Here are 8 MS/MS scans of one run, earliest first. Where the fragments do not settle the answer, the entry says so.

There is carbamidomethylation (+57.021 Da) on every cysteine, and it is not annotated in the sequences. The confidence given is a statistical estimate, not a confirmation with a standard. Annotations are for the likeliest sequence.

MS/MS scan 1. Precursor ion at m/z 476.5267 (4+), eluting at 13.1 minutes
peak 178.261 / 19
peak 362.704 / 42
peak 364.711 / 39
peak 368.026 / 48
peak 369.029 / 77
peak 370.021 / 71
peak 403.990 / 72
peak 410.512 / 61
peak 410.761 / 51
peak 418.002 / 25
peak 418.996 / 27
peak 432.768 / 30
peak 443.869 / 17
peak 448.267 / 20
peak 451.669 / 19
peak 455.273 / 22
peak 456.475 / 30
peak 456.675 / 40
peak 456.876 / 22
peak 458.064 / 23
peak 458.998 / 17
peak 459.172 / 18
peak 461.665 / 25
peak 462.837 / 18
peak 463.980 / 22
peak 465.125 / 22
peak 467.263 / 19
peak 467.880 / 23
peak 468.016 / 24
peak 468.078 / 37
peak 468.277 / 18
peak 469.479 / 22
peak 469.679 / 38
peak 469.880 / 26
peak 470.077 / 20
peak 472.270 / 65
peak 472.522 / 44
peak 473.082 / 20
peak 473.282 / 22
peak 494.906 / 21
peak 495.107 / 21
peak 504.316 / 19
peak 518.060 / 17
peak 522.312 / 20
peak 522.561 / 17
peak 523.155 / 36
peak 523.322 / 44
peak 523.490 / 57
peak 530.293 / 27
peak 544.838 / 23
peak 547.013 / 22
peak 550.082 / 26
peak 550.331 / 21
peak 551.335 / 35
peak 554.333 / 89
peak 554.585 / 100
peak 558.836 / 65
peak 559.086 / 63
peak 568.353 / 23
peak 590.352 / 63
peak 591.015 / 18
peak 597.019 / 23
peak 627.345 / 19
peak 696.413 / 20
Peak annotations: 362.70: y7^2+; 455.27: b4; 472.27: precursor-NH3^4+; 472.52: precursor-NH3^4+ isotope; 530.29: y5; 551.34: b5-NH3; 568.35: b5; 590.35: b11^2+; 591.02: b17^3+; 627.35: y6
Suggested sequence: VRQAINSGKPKPPPATKN - 0.90
Modifications: none; Theoretical neutral mass: 1902.0799 Da; Share of listed intensity explained: 17%; Neutral mass: 1902.078 Da

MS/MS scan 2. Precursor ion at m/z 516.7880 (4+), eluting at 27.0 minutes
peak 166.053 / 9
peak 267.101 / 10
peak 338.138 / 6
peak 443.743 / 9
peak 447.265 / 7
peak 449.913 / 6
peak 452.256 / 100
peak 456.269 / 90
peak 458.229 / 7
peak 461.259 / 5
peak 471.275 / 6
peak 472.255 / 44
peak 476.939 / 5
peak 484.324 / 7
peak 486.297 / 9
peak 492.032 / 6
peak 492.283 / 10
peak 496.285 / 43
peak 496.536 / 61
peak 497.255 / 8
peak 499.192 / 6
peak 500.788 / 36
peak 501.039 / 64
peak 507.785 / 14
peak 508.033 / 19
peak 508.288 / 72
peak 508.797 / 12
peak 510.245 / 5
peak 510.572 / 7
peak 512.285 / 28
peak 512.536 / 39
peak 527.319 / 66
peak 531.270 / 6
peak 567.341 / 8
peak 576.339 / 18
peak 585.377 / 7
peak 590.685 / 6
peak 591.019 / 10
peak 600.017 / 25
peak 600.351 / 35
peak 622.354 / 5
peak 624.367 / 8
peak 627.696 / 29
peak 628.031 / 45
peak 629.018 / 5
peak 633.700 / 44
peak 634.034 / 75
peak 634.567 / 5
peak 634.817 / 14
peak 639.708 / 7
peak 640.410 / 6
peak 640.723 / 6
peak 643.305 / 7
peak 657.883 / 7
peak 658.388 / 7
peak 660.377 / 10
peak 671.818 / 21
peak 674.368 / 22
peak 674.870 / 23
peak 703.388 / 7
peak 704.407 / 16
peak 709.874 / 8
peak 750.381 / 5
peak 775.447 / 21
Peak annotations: 166.05: y1; 267.10: y2; 338.14: y3; 476.94: b12^3+; 486.30: b8^2+; 500.79: precursor-CH4SO^4+; 501.04: precursor-CH4SO^4+ isotope; 512.29: precursor-H2O^4+; 512.54: precursor-NH3^4+; 531.27: b4; 576.34: b15^3+; 600.02: b16^3+; 600.35: b16^3+ isotope; 633.70: b17^3+; 634.03: b17^3+ isotope; 657.88: b11^2+; 658.39: b11^2+ isotope; 703.39: y13^2+; 750.38: y7
Suggested sequence: RICTKAIKTLENKGIATM[Oxidation] - 0.75
Neutral mass: 2063.123 Da

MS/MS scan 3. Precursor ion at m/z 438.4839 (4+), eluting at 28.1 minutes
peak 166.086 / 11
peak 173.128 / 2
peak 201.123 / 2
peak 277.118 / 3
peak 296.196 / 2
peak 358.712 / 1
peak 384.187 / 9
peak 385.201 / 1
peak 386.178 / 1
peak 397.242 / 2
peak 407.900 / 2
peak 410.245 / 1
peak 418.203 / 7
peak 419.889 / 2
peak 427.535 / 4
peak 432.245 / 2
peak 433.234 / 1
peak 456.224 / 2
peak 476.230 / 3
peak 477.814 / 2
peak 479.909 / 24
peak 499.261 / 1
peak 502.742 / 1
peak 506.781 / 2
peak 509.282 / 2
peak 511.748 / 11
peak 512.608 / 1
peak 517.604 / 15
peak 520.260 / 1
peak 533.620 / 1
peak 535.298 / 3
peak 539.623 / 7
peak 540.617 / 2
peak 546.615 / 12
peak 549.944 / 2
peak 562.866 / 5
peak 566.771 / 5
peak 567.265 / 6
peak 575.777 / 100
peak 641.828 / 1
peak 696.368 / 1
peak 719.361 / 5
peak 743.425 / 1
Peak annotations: 173.13: a2; 201.12: b2; 296.20: b3-H2O; 397.24: IPSV internal; 456.22: y9^2+; 479.91: y14^3+; 509.28: y5; 517.60: y15^3+; 546.62: y16^3+; 719.36: y14^2+
Suggested sequence: ISIPSVKDPSM[Oxidation]APAGKH - 0.90
Modifications: oxidation on M11; Theoretical neutral mass: 1749.9084 Da; Share of listed intensity explained: 25%; Neutral mass: 1749.906 Da

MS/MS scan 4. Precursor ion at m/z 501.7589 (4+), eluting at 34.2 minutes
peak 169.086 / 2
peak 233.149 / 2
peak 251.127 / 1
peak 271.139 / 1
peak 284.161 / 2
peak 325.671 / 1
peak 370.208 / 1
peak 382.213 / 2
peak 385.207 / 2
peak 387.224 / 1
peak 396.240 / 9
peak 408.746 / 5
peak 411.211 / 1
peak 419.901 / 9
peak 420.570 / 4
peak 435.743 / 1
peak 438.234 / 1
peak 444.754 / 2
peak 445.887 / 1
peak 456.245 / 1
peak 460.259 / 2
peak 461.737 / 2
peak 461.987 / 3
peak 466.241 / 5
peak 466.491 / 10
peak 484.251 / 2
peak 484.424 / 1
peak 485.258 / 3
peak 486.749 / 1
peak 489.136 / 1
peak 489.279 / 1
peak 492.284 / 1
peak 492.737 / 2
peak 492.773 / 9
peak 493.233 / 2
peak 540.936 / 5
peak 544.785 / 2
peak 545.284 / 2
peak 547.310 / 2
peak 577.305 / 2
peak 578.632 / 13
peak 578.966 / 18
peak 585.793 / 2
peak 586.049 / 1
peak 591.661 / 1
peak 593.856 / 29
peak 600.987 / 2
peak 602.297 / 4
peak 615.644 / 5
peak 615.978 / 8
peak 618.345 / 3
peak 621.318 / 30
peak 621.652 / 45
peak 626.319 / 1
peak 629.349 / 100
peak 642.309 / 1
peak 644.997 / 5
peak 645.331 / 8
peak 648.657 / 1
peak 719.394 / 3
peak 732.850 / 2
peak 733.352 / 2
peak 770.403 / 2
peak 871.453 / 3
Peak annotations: 271.14: b3; 466.24: y15^4+; 466.49: y15^4+ isotope; 540.94: y13^3+; 544.79: y9^2+; 545.28: y9^2+ isotope; 578.63: y14^3+; 578.97: y14^3+ isotope; 602.30: y10^2+; 621.32: y15^3+; 621.65: y15^3+ isotope; 645.00: y16^3+; 645.33: y16^3+ isotope; 732.85: y12^2+; 733.35: y12^2+ isotope
Suggested sequence: AAQIRNFDDENLIDKKN - 0.90
Modifications: none; Theoretical neutral mass: 2003.0072 Da; Share of listed intensity explained: 38%; Neutral mass: 2003.006 Da

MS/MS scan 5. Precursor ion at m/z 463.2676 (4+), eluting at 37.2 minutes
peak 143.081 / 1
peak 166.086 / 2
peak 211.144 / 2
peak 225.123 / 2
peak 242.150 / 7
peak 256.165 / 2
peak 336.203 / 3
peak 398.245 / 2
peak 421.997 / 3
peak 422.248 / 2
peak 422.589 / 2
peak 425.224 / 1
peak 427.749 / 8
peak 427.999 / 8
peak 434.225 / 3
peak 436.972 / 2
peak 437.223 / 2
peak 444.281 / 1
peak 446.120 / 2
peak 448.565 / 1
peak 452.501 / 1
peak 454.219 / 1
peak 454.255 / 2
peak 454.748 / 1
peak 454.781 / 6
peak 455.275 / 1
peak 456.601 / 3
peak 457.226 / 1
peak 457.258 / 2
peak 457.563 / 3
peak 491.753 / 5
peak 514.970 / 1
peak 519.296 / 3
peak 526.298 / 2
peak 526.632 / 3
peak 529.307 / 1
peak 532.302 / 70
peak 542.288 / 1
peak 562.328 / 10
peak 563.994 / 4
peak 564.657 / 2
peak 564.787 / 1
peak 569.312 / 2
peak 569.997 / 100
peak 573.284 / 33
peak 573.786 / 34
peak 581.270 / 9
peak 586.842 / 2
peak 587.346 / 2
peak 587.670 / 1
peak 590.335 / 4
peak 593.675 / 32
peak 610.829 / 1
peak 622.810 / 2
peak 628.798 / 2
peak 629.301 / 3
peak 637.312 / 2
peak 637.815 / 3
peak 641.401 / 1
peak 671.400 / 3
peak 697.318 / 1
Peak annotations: 143.08: b2; 166.09: y1; 211.14: LP internal; 256.17: b3; 336.20: y5^2+; 427.75: y15^4+; 428.00: y15^4+ isotope; 529.31: b15^3+; 532.30: y14^3+; 562.33: b16^3+; 570.00: y15^3+; 590.34: b12^2+; 593.68: y16^3+; 671.40: y5
Suggested sequence: AALPRTGGRLADHRIVF - 0.90
Modifications: none; Theoretical neutral mass: 1849.0435 Da; Share of listed intensity explained: 59%; Neutral mass: 1849.041 Da

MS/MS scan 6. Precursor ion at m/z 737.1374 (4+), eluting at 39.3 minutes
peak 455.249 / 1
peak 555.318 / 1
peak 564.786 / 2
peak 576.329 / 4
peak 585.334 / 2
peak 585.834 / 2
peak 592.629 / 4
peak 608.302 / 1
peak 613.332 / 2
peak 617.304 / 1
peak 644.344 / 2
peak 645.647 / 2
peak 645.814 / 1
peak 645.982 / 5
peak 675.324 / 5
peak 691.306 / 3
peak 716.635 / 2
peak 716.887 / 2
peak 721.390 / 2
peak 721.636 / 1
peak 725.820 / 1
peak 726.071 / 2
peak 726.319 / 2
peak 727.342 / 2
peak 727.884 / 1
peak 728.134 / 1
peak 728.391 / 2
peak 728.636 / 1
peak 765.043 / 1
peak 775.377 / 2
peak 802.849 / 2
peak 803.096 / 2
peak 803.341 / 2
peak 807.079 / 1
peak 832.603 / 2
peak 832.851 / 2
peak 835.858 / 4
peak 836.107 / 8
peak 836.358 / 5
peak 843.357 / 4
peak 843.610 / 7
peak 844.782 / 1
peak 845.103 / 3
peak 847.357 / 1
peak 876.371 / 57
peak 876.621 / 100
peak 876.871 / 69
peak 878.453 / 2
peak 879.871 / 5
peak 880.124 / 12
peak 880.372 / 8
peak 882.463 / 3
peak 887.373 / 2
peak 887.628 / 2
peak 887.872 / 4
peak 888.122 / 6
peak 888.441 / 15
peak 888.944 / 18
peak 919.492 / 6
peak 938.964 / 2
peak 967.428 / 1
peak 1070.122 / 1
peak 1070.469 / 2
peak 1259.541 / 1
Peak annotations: 576.33: b11-H2O^2+; 585.33: b11^2+; 585.83: b11^2+ isotope; 592.63: y17^3+; 807.08: y23^3+; 882.46: y25^3+; 888.44: y17^2+; 888.94: y17^2+ isotope; 938.96: y18^2+
Suggested sequence: EGILLKPAM[Oxidation]VTPGADCKNKAGPAKVAEY picked at isotope +1 - 0.50
Neutral mass: 2944.520 Da (M+1 peak)

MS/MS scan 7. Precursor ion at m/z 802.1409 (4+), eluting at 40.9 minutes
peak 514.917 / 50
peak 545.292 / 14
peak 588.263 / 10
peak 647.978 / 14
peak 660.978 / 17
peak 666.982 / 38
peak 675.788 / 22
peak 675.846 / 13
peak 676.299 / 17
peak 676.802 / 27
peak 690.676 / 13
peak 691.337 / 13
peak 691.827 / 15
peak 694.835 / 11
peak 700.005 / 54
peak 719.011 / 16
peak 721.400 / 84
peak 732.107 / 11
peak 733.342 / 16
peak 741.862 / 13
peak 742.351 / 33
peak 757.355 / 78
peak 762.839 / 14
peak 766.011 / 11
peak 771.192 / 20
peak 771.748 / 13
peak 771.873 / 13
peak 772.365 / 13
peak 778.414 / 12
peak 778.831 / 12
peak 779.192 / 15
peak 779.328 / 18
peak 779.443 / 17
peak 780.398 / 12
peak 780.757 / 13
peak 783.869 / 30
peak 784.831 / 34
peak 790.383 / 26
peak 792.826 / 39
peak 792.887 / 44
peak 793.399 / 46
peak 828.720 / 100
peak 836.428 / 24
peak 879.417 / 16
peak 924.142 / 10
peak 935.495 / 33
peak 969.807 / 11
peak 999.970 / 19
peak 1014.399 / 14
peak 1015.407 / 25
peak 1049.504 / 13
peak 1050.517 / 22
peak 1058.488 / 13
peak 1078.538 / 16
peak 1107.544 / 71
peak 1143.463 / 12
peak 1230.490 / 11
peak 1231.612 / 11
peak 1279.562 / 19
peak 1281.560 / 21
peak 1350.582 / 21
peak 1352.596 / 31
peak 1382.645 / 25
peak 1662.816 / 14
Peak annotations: 514.92: b16^3+; 647.98: b21^3+; 666.98: b22^3+; 700.01: b23^3+; 719.01: b24^3+; 721.40: y7; 757.36: b25^3+; 771.87: b16^2+; 790.38: b26^3+; 828.72: b27^3+; 836.43: y8; 879.42: b19^2+; 935.50: y9; 999.97: b22^2+; 1049.50: b23^2+; 1050.52: y10; 1107.54: y11; 1662.82: y18
Suggested sequence: RRATEEGSGAAARGGDSAGPSGVGDVDLRATGGF picked at isotope +1 - 0.90
Modifications: none; Theoretical neutral mass: 3203.5304 Da; Share of listed intensity explained: 45%; Neutral mass: 3204.534 Da (M+1 peak)

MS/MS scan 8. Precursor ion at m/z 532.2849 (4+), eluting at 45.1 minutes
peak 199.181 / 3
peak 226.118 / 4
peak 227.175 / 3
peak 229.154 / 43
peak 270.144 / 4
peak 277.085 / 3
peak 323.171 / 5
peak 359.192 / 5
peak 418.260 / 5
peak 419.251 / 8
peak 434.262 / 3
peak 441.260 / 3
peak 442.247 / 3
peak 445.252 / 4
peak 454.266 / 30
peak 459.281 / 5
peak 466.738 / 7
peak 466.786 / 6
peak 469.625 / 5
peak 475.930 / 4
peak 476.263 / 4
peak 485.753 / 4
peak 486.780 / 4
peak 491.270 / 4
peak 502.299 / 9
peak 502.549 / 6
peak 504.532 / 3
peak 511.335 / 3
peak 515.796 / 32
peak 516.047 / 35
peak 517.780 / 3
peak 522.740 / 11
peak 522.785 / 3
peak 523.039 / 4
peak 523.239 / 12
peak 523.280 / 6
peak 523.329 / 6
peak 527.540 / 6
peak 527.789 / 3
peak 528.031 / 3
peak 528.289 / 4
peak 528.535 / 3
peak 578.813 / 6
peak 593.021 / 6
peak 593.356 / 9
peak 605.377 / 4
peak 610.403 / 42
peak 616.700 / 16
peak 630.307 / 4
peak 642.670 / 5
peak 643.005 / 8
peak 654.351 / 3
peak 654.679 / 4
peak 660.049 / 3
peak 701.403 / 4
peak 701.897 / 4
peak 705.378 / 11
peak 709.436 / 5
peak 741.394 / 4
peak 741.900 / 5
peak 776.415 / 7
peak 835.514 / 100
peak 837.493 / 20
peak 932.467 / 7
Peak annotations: no ion series assigned
Suggested sequence: no confident match
Neutral mass: 2125.110 Da

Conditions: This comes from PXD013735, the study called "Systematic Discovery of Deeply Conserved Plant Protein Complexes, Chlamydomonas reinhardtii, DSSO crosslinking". Sample origin: Chlamydomonas reinhardtii. The proteins were cleaved with chymotrypsin. Fragmentation by CID; spectra measured on Orbitrap Fusion Lumos.